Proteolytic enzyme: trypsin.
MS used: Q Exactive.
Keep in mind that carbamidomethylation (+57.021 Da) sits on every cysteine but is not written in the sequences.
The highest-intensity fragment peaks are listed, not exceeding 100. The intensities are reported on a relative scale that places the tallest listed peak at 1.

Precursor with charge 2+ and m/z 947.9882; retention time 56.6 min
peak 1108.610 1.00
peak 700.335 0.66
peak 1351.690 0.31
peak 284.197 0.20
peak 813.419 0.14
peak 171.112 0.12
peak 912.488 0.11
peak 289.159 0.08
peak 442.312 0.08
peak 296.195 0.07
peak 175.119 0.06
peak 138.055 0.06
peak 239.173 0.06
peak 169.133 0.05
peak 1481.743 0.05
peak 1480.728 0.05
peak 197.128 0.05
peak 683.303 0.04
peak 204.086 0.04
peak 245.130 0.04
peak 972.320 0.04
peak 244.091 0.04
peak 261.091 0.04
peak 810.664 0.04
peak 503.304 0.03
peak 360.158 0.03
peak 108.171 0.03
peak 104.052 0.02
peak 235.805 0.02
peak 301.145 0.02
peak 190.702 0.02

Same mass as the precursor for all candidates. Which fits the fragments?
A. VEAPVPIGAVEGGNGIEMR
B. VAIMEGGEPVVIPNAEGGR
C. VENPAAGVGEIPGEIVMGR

It is B, VAIMEGGEPVVIPNAEGGR. b and y ions matched in the spectrum: 1 for A, 10 for B and 1 for C.

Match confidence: 99%
Fragment annotation: y11 at 1108.610 | y7 at 700.335 | y14 at 1351.690 | b3 at 284.197 | y8 at 813.419 | b2 at 171.112 | y9 at 912.488 | y3 at 289.159 | PVV internal at 296.195 | y1 at 175.119 | PV-28 internal at 169.133 | y15 isotope at 1481.743 | y15 at 1480.728 | PV internal at 197.128 | y7-17 at 683.303 | IM internal at 245.130 | EGG internal at 244.091 | ME internal at 261.091 | immonium M at 104.052